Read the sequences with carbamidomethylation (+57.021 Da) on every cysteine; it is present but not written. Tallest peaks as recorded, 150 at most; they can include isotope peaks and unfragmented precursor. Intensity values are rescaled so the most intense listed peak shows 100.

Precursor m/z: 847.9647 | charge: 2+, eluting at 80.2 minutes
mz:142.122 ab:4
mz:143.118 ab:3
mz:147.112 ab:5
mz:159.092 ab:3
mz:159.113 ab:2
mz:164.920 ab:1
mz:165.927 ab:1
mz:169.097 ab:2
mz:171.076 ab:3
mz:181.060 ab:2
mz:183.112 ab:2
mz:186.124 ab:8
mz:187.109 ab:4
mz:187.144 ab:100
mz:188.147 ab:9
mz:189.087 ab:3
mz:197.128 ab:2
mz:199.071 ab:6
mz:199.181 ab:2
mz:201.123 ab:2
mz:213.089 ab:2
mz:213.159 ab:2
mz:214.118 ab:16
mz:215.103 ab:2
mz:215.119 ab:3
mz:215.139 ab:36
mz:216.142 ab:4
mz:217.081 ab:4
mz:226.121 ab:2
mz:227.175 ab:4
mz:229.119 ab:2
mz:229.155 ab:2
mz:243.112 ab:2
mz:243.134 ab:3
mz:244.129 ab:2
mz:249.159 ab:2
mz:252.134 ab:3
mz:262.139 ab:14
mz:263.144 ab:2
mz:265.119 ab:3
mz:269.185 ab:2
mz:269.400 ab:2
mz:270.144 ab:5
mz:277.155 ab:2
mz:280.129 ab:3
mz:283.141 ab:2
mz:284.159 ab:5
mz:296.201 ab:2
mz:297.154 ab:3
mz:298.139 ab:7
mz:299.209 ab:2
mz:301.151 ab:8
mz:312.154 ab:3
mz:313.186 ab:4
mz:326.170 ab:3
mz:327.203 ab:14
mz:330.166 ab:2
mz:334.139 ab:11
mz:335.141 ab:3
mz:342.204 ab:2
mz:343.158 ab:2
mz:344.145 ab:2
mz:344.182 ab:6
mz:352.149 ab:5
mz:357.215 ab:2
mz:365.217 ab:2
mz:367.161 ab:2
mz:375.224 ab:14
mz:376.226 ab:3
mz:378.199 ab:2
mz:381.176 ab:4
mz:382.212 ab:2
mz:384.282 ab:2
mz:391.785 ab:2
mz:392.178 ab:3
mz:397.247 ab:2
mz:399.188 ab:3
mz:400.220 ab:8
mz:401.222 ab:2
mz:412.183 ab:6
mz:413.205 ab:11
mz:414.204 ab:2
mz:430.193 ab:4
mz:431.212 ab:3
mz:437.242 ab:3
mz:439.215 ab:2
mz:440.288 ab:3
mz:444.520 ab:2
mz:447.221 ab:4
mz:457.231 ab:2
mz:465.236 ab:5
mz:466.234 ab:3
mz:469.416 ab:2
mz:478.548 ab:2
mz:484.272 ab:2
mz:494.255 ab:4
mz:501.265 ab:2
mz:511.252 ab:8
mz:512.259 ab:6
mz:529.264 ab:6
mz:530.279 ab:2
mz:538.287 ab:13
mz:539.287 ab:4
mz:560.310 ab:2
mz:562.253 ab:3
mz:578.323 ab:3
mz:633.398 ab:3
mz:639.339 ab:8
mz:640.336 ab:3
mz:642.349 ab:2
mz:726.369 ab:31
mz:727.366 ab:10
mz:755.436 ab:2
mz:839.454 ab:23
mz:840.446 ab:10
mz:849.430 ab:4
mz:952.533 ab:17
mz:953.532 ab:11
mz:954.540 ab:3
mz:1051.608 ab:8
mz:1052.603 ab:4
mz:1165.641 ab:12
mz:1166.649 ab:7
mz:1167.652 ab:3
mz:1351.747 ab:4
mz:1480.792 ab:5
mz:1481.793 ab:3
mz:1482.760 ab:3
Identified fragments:
147.112  y_1
159.113  int(SV-CO)
169.097  int(SV-H2O)
171.076  int(ST-H2O)
183.112  int(IS-H2O)
186.124  int(VN-CO)
187.109  int(SV)
187.144  a_2
188.147  a_2 13C
189.087  int(ST)
197.128  b_2-H2O
199.071  int(ES-H2O)
199.181  int(II-CO)
201.123  int(IS)
213.159  int(VI)
214.118  int(VN)
215.119  int(VN) 13C
215.139  b_2
216.142  b_2 13C
217.081  int(ES)
227.175  int(II)
229.119  int(LD)
243.134  int(IE)
244.129  y_2-H2O
249.159  int(YL-CO)
262.139  y_2
263.144  y_2 13C
265.119  int(TY)
277.155  int(YL)
283.141  int(SVN-H2O)
301.151  int(SVN)
312.154  int(IES-H2O)
313.186  int(VNV)
326.170  b_3-H2O
327.203  int(NVI)
330.166  int(IES)
334.139  int(STY-H2O)
335.141  int(STY-H2O) 13C
344.182  b_3
352.149  int(STY)
357.215  y_3-H2O
375.224  y_3
376.226  y_3 13C
400.220  int(SVNV)
401.222  int(SVNV) 13C
413.205  b_4-H2O
414.204  b_4-H2O 13C
430.193  int(ESVN)
431.212  b_4
440.288  int(NVII)
465.236  int(ISTY)
530.279  b_5
538.287  y_4
539.287  y_4 13C
639.339  y_5
726.369  y_6
727.366  y_6 13C
839.454  y_7
952.533  y_8
953.532  y_8 13C
954.540  y_8 13C2
1051.608  y_9
1052.603  y_9 13C
1165.641  y_10
1166.649  y_10 13C
1167.652  y_10 13C2
1351.747  y_12
1480.792  y_13
1481.793  y_13 13C
Top candidate: TIESVNVIISTYLDK
Match probability: 99%
Modifications: none; Mass error: +0.6 ppm; Matched intensity: 75%; Bond coverage: 13 of 14; Taxon: Madurella mycetomatis; Neutral mass: 1693.915 Da; Order not fixed by the main ion series: T1-I2

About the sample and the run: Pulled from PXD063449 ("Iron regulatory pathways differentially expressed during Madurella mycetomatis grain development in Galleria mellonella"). In terms of species, the sample is from Madurella mycetomatis. Protein cleavage by trypsin. Instrument: Q Exactive, HCD.